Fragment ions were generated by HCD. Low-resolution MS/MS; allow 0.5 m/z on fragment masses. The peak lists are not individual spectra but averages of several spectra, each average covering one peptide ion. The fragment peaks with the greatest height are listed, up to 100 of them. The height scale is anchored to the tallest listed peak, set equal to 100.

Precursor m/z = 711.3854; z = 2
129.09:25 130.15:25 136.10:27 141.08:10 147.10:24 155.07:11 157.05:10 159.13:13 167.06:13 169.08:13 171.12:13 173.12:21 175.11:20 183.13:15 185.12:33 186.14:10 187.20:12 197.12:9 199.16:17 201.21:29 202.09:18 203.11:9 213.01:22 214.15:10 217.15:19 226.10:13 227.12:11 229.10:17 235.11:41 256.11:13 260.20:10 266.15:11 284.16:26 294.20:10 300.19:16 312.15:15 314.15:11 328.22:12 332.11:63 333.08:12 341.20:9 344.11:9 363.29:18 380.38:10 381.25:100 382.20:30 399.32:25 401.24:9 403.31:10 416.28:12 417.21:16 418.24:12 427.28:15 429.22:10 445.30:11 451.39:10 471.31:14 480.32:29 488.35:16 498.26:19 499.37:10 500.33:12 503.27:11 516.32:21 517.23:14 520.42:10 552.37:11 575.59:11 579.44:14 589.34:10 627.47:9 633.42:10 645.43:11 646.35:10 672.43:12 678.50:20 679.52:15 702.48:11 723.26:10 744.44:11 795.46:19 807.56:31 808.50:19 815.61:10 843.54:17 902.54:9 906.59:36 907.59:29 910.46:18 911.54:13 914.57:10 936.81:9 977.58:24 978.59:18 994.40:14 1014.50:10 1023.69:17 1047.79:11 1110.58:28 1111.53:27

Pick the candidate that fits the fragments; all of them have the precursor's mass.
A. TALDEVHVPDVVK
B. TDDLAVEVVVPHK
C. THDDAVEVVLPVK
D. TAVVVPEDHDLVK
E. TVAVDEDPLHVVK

It's B: TDDLAVEVVVPHK.

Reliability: secure
Peak labels:
- 147.10: y1 +K
- 284.16: y2 +H
- 381.25: y3 +P
- 480.32: y4 +V
- 579.44: y5 +V
- 678.50: y6 +V
- 807.56: y7 +E
- 906.59: y8 +V
- 977.58: y9 +A
- 217.15: b2 +TD
- 332.11: b3 +D
- 445.30: b4 +L
- 516.32: b5 +A
- 744.44: b7 +VE
- 129.09: y1-H2O
- 266.15: y2-H2O
- 199.16: b2-H2O
- 314.15: b3-H2O
- 427.28: b4-H2O
- 498.26: b5-H2O
- 417.21: a4
- 702.48: p-H2O(2+)
- 382.20: y3 13C
- 808.50: y7 13C
- 978.59: y9 13C